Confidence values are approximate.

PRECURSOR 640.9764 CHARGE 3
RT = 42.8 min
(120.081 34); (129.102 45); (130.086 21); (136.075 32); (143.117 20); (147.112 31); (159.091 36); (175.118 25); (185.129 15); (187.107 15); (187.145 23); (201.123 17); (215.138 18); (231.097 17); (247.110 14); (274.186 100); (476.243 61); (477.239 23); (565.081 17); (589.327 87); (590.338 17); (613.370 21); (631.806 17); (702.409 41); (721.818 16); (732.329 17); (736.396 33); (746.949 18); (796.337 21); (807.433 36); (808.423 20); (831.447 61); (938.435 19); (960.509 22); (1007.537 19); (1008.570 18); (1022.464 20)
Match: ASDTSNAVNTEEILSDVR
Confidence in the match: good, 90%
Mods: none; Formula: C77H129N23O34; Theoretical neutral mass: 1919.9072 Da; Precursor mass error: +0.1 ppm; Backbone bonds with an ion: 6 of 17; Protein's organism: Caenorhabditis elegans
Peak labels: y1 (175.118) | y2 (274.186) | y4 (476.243) | y5 (589.327) | y6 (702.409) | y7 (831.447)

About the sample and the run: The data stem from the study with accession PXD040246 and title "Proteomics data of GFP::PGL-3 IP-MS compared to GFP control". The material is from Caenorhabditis elegans. The sample: material: embryos; treatment: heat stress (26 °C); extract: GFP-Trap immunoprecipitation. Protein cleavage by trypsin. Acquisition: HCD on Orbitrap Exploris 480.